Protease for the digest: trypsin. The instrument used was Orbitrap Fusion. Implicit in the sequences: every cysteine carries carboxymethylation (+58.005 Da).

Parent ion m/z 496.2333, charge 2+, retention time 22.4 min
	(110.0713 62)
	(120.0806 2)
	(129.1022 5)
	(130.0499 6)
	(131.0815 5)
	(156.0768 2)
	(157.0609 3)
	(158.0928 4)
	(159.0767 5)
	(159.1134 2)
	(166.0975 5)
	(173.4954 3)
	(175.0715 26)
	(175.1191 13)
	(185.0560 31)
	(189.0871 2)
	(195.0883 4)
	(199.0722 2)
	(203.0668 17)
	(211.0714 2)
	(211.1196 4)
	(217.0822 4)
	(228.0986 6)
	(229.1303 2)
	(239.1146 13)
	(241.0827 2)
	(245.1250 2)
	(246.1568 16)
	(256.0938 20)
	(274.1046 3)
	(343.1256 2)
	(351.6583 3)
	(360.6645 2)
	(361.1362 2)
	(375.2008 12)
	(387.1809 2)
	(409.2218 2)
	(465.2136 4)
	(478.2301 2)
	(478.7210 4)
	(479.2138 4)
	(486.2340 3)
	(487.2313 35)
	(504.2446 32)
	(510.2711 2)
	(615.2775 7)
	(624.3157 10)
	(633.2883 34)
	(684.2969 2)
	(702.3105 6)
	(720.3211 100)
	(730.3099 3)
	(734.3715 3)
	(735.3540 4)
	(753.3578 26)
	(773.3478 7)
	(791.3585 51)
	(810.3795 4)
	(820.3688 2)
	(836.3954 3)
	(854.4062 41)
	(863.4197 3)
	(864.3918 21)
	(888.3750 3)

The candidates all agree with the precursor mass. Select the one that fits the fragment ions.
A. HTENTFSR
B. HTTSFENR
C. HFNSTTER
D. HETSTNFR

A: HTENTFSR.

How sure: 99%
Ion assignments: 110.0713: H immonium; 854.4062: y7; 487.2313: parent-H2O 2+; 753.3578: y6; 175.1191: y1; 239.1146: b2; 624.3157: y5; 735.3540: y6-H2O; 211.1196: a2; 158.0928: y1-NH3; 836.3954: y7-H2O; 730.3099: b6; 120.0806: F immonium; 245.1250: y2-NH3; 510.2711: y4; 409.2218: y3